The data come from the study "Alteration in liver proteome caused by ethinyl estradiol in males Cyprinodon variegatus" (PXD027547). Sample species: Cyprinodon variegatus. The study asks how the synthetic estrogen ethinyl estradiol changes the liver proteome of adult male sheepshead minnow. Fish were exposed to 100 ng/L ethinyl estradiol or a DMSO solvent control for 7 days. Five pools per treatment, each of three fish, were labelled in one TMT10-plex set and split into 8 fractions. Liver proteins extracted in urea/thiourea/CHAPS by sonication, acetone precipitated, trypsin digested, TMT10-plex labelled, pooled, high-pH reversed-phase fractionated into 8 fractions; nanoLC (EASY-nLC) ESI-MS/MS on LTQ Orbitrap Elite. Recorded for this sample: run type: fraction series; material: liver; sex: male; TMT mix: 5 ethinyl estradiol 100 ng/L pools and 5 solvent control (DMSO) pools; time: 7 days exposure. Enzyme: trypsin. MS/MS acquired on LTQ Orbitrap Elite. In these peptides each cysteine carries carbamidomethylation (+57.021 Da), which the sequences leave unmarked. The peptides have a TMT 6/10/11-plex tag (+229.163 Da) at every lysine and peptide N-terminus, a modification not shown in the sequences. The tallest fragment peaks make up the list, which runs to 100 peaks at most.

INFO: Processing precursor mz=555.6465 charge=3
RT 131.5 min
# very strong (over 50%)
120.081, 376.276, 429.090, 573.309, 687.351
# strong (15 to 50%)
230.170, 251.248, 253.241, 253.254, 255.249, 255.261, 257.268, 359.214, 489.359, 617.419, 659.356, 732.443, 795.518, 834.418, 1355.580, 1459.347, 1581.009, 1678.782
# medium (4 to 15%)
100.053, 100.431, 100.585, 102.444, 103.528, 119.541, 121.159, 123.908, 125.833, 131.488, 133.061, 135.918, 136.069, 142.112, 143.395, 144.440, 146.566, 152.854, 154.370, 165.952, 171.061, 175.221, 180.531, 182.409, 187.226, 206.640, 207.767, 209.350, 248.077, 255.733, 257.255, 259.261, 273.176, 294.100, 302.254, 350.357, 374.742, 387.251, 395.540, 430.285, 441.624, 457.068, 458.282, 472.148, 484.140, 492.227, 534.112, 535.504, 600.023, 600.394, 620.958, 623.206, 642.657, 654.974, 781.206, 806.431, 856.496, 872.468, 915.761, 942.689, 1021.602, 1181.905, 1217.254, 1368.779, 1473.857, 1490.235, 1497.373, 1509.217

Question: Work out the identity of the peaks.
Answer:
376.276	y1 +K
489.359	y2 +L
617.419	y3 +Q
732.443	y4 +D
359.214	b1 +E
458.282	b2 +V
573.309	b3 +D
687.351	b4 +N
834.418	b5 +F
600.394	y3-NH3
430.285	a2
659.356	a4
120.081	immonium F
230.170	cleaved tag

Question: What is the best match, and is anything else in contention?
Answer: EVDNFVDQLK - 0.99